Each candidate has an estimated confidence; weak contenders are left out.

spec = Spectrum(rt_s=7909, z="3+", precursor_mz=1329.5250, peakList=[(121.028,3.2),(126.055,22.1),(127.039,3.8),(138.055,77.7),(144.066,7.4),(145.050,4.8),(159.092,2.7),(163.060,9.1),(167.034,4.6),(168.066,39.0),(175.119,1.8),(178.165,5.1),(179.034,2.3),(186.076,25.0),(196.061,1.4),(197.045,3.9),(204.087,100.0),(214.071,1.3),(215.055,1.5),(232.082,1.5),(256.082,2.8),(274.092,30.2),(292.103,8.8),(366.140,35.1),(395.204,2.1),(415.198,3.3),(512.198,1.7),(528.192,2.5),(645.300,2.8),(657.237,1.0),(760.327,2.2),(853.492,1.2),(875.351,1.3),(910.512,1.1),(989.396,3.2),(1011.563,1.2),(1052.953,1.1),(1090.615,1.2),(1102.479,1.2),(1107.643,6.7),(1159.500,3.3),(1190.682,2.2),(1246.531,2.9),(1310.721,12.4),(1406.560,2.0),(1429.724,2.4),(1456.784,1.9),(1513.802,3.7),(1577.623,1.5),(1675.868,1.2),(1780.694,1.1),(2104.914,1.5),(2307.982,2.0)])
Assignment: LDWLGNC[Carbamidomethyl]SGLNDDSYGYR, glycosylated (about 1882 Da of glycan, composition uncertain)
Estimated confidence: probable, 90%
Not ruled out: none in contention
Precursor neutral mass: 3985.553 Da
Labelled peaks: oxonium HexNAc fragment at 138.055; oxonium HexNAc fragment at 144.066; W immonium at 159.092; oxonium HexNAc-2H2O at 168.066; y1 at 175.119; oxonium HexNAc-H2O at 186.076; oxonium HexNAc at 204.087; oxonium NeuAc-H2O at 274.092; oxonium NeuAc at 292.103; oxonium HexHexNAc at 366.140; y3 at 395.204; b3 at 415.198; oxonium HexHexNAcFuc at 512.198; oxonium Hex2HexNAc at 528.192; y5 at 645.300; oxonium HexHexNAcNeuAc at 657.237; y6 at 760.327; y7 at 875.351; y8 at 989.396; Y0 2+ at 1052.953; y9 at 1102.479; y10 at 1159.500; y11 at 1246.531; y12 at 1406.560; y14 at 1577.623; Y0 at 2104.914; Y1 at 2307.982

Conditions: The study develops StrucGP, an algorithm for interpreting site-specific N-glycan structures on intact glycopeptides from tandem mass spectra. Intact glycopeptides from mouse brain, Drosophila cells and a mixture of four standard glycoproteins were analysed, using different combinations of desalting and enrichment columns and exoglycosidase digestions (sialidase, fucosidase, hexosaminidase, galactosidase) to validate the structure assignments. Recorded for this sample: organism: Mus musculus; material: brain; treatment: untreated; extract: C18 desalting, MAX then HILIC glycopeptide enrichment. Proteins were digested with trypsin. The fragmentation method was HCD, and the measurements were made on Orbitrap Fusion Lumos.